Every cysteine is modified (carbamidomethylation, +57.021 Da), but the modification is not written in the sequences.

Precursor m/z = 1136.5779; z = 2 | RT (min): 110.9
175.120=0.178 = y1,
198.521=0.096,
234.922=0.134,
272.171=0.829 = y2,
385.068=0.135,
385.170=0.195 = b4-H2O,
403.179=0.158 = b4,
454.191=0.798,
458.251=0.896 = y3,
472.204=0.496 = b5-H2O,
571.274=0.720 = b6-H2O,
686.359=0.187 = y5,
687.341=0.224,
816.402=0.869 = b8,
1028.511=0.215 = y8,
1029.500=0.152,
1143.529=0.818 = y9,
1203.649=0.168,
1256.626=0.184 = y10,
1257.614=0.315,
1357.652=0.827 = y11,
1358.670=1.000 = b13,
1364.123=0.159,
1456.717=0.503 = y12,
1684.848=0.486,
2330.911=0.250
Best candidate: (ac)-ASTTSVNLVTLDNLDEVWPR, 99%
PTMs: acetylation on the N-terminus
Molecular formula: C99H158N26O35
Theoretical neutral mass: 2271.1383 Da
Mass error: +1.3 ppm
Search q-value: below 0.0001
Protein: Ppx/GppA phosphatase domain-containing protein (SMACR_04922, A0A8S8ZJN6)
Protein positions: 2-21
Taxon: Sordaria macrospora

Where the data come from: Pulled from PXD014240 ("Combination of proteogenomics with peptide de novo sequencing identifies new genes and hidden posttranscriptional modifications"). The sample originates from Sordaria macrospora. Experimental condition: strain: R19027 (wild type); genotype: wild type; genome: PRJNA391581; material: mycelium; time: 7 days; medium: BMM liquid medium; method: trypsin digestion, pH 8. The peptides result from digestion with trypsin.